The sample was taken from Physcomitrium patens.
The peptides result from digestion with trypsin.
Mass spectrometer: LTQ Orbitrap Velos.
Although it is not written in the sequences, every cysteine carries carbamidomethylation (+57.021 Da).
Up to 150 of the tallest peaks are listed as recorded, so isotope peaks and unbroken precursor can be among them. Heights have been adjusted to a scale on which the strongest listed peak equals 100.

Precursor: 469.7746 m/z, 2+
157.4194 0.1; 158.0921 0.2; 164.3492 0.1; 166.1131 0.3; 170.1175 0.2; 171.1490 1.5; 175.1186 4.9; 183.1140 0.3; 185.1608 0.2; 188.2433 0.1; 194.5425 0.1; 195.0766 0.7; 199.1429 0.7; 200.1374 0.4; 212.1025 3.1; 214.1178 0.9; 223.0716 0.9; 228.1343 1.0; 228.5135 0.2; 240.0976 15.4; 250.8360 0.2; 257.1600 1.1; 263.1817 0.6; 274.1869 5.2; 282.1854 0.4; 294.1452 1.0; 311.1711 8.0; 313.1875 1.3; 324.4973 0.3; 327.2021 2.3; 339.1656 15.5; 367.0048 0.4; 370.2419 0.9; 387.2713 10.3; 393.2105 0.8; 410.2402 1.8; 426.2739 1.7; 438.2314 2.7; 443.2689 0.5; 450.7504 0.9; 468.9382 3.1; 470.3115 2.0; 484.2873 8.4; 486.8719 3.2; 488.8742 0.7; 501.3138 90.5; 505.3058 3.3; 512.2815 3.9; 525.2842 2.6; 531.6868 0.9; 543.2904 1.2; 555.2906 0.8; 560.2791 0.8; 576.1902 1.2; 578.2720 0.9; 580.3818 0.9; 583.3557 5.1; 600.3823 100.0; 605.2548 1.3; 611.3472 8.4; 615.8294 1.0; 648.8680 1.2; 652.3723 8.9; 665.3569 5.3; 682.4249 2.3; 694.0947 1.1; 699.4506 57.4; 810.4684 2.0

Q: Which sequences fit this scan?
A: [-17.0265]-QQVVNLVR, probability 99%

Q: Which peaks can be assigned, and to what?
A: y1-NH3 at 158.09; int VV-CO at 171.15; y1 at 175.12; int VV at 199.14; int QV-CO at 200.14; a2 at 212.10; int VN at 214.12; b2-NH3 at 223.07; int QV at 228.13; b2 at 240.10; y2-NH3 at 257.16; y2 at 274.19; a3 at 311.17; int VVN at 313.19; int QVV at 327.20; b3 at 339.17; y3-NH3 at 370.24; y3 at 387.27; a4 at 410.24; int VVNL at 426.27; b4 at 438.23; y4-NH3 at 484.29; y4 at 501.31; y5-NH3 at 583.36; y5 at 600.38; b6 at 665.36; y6-NH3 at 682.42; y6 at 699.45

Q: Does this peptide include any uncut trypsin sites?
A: The peptide contains none.

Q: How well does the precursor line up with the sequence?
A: Since the calculated m/z is 469.7745, the error works out to +0.1 ppm.

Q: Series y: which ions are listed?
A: y1, y2, y3, y4, y5 and y6.

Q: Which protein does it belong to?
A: arginine--tRNA ligase (LOC112288833, A0A2K1JSZ7), residues 115 to 122.